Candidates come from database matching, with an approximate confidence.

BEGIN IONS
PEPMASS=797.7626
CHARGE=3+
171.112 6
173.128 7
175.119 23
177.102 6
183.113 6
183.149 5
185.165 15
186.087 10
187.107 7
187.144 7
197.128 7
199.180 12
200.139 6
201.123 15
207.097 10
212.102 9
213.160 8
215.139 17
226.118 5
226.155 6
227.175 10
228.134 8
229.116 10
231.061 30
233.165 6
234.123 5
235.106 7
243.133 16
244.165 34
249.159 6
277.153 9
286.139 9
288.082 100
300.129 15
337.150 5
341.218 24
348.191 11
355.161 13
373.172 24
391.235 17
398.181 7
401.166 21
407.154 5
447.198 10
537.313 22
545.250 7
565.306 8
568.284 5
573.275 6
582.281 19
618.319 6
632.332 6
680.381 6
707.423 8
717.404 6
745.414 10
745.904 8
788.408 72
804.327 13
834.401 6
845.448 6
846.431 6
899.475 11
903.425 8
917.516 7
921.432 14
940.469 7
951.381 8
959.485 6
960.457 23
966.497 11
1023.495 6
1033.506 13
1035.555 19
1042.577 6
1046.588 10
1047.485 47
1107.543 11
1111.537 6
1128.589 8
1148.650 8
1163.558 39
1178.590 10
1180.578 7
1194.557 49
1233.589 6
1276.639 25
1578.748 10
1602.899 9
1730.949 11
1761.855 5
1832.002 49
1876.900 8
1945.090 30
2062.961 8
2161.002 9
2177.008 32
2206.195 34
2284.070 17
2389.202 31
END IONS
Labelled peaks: {"y1 +R": 175.119, "y6": 680.381, "y11": 1107.543, "y12^2 +R": 632.332, "y14^2 +LL": 745.414, "y15 +I": 1602.899, "y16 +Q": 1730.949, "y17 +T": 1832.002, "y18 +I": 1945.090, "y19^2 +F": 1046.588, "y20 +N": 2206.195, "b2 +(cam)-GA": 186.087, "b3 +N": 300.129, "b4 +F": 447.198, "b20^2": 1035.555}
Matches:
1) (cam)-GANFITQILLRPGASDLTGSFR 0.50
2) other 0.50

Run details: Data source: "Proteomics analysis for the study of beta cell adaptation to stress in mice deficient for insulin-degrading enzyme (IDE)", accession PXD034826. Sample origin: Mus musculus. Recorded for this sample: strain: NOD; material: pancreatic islets. The proteins had been digested by trypsin. What were the spectra measured on? timsTOF. These are deconvoluted peaks, so an ion of higher charge, the precursor included, can appear at its 1+ m/z.